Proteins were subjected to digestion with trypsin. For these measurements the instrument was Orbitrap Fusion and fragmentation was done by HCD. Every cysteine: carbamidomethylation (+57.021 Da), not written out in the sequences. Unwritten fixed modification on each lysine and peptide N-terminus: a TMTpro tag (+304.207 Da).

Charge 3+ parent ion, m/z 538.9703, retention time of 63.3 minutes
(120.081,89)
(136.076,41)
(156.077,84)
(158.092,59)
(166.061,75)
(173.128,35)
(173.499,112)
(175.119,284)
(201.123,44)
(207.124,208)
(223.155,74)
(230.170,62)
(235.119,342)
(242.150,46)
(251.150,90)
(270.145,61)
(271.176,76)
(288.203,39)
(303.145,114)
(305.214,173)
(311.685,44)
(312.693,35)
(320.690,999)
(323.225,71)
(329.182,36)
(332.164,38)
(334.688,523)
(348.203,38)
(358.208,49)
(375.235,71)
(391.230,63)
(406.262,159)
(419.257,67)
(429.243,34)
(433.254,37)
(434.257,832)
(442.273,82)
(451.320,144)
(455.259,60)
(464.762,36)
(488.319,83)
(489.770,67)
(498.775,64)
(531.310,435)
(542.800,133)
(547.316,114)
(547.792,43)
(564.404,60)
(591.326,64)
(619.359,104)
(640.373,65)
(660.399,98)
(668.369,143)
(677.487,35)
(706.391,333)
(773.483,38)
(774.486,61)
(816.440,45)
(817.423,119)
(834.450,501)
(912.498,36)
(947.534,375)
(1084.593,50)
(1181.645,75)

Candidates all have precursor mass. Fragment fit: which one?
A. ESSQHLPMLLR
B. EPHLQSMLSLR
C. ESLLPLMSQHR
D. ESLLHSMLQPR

B; EPHLQSMLSLR.

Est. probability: 99%
Fragment annotation:
158.092	y1-17
173.128	internal LS-28
175.119	y1
201.123	internal LS
207.124	internal PH-28
223.155	internal HL-28
235.119	internal PH
242.150	internal LQ
251.150	internal HL
271.176	y2-17
288.203	y2
305.214	tag ion
329.182	internal LQS
332.164	internal SML
334.688	b3^2+
348.203	internal PHL
358.208	y3-17
375.235	y3
391.230	b4^2+
406.262	a1
434.257	b1
455.259	b5^2+
488.319	y4
489.770	b6-18^2+
498.775	b6^2+
531.310	b2
542.800	y9^2+
591.326	y10^2+
619.359	y5
640.373	a3
668.369	b3
706.391	y6
816.440	y7-18
817.423	y7-17
834.450	y7
947.534	y8
1084.593	y9
1181.645	y10